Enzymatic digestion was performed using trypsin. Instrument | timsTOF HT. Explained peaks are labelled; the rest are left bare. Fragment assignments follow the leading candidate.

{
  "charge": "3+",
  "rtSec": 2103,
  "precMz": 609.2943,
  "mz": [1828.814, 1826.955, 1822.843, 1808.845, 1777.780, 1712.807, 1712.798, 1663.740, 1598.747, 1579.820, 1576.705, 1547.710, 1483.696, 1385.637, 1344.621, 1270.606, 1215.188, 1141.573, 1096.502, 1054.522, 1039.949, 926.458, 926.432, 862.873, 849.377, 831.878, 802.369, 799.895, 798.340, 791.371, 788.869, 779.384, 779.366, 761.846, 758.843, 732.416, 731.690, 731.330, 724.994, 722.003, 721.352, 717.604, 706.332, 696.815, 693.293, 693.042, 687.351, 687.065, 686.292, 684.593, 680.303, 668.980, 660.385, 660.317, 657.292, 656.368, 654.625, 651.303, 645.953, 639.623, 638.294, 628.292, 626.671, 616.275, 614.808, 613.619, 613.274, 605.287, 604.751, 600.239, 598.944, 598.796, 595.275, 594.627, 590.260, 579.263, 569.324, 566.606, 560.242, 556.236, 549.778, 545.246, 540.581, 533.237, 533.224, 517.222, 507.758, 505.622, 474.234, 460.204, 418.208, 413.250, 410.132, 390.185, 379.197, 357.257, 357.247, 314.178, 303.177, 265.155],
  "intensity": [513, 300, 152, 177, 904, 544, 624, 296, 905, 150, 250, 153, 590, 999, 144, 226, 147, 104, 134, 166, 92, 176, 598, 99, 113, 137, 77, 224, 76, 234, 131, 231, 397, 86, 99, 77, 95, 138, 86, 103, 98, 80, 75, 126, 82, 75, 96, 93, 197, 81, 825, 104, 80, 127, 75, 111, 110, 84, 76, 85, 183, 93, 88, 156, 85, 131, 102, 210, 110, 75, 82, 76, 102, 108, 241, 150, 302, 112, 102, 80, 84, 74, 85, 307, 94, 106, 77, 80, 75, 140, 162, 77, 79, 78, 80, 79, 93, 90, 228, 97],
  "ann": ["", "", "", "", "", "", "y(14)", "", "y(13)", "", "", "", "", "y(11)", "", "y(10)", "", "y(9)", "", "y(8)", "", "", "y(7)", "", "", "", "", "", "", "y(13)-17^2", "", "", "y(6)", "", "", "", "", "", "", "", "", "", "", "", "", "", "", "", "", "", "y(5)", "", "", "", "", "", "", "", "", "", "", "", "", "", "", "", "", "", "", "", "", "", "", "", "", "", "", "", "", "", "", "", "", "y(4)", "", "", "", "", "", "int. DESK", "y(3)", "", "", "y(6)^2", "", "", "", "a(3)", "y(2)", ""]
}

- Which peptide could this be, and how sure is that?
  LNNVDESKFVFDDQR
ID confidence: almost certain, 99%

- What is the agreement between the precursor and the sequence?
  Against the calculated m/z of 609.2954, the error is -1.7 ppm.

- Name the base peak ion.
  The annotation at m/z 1385.637 is y(11), which stands for the last 11 residues (DESKFVFDDQR), charge 1+.

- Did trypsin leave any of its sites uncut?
  After K8; 1 in total.

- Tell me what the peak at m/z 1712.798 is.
  It is y(14) at m/z 1712.798: the last 14 residues (NNVDESKFVFDDQR), charge 1+.